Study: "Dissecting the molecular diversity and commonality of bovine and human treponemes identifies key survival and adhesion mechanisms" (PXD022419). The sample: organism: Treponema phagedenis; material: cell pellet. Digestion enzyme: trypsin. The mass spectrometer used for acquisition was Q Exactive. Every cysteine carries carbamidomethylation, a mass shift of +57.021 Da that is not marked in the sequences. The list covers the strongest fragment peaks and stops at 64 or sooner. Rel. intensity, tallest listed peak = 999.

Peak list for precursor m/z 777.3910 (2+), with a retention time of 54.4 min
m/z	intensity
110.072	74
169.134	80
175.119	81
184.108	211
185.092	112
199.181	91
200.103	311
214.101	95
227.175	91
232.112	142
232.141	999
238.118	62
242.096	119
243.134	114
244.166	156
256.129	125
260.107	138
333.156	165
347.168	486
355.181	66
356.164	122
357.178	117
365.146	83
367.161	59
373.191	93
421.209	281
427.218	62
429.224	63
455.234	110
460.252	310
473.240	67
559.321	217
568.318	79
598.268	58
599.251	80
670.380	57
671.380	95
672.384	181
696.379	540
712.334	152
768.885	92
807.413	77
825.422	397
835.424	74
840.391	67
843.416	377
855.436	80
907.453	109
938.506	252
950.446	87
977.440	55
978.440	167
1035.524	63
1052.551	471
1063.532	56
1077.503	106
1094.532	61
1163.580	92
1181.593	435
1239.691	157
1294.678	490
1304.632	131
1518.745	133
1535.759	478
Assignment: QMLENLEHVLN[+0.9840]GR 0.99
PTMs: deamidation on N11 | Elemental formula: C65H108N20O22S | Precursor error: +0.4 ppm | Intensity explained: 62% | Protein: FprA family A-type flavoprotein (FUT82_13570, A0A0B7GWN0) | Precursor neutral mass: 1552.767 Da | Order taken from the database: Q1-M2
Labelled peaks: 175.119 (y1), 232.141 (y2), 347.168 (y3), 460.252 (y4), 559.321 (y5), 696.379 (y6), 825.422 (y7), 938.506 (y8), 1052.551 (y9), 1181.593 (y10), 1294.678 (y11), 260.107 (b2), 373.191 (b3), 1094.532 (b9), 807.413 (y7-H2O), 1035.524 (y9-NH3), 1163.580 (y10-H2O), 242.096 (b2-H2O), 355.181 (b3-H2O), 356.164 (b3-NH3), 598.268 (b5-H2O), 599.251 (b5-NH3), 712.334 (b6-NH3), 840.391 (b7-H2O), 978.440 (b8-NH3), 1077.503 (b9-NH3), 1304.632 (b11-H2O), 232.112 (a2), 768.885 (precursor-NH3++), 243.134 (int(LE)), 357.178 (int(LEN)), 110.072 (Imm-H)